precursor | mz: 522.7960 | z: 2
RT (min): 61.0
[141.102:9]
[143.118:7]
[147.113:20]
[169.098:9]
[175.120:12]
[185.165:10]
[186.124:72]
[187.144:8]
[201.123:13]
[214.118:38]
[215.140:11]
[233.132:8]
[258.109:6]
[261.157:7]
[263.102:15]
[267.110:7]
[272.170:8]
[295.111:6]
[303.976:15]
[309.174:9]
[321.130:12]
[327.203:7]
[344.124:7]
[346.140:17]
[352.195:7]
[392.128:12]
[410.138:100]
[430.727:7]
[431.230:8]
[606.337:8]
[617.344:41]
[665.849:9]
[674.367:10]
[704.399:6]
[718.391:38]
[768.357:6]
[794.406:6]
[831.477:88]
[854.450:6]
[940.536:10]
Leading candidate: NVITPLMTR
Match confidence: 0.95
PTMs: none | Source protein: Procollagen-lysine,2-oxoglutarate 5-dioxygenase 1 (PLOD1, A0A3Q1M7Y8) | Location: 421-429 | Species: Bos taurus | Precursor neutral mass: 1043.577 Da | Residues the ladder does not order: N1-V2, P5-T8
Annotation: y7 at 831.477, a2 at 186.124, y5 at 617.344, y6 at 718.391, b2 at 214.118, y1 at 175.120, int. IT at 215.140, y5²⁺ at 309.174, int. IT-CO at 187.144, b3 at 327.203

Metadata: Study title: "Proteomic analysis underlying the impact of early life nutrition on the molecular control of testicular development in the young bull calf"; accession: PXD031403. The sample analysed here came from Bos taurus. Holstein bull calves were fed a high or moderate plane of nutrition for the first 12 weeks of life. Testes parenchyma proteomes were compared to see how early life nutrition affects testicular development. The sample: material: testes parenchyma. Digestion enzyme: trypsin. Mass spectrometer: Q Exactive. Fragmentation method: HCD.